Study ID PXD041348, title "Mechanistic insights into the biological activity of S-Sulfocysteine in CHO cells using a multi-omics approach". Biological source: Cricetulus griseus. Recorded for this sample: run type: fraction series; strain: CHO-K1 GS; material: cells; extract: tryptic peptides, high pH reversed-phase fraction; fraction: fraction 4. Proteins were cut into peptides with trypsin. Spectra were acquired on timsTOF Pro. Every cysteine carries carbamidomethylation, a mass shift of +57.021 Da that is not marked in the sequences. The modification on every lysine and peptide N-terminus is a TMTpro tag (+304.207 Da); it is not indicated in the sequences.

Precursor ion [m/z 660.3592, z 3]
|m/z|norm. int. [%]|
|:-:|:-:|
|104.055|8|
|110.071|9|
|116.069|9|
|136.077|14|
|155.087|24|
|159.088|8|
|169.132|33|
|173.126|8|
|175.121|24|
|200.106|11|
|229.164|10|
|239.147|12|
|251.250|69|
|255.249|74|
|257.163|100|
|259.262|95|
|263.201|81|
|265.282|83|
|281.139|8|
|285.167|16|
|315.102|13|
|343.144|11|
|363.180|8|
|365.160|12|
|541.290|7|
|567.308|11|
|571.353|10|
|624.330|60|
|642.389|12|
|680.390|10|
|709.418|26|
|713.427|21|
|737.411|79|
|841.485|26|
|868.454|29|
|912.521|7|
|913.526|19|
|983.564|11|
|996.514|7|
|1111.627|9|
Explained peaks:
104.055 immonium M
175.121 y_1
257.163 y_2-NH3
567.308 b_2
571.353 y_5
624.330 b_3
642.389 y_6
709.418 a_4
713.427 y_7
737.411 b_4
841.485 y_8
868.454 b_5
912.521 y_9
983.564 y_10
996.514 b_6
1111.627 y_11
Proposed peptide: FDGIMQAAQAASIPVR
Est. probability: 99%
Modifications: only the fixed ones
Elemental formula: C81[13C]7H144N22[15N]2O25S
Monoisotopic mass: 1978.0631 Da
Bonds covered: 11 of 15
Measured neutral mass: 1978.056 Da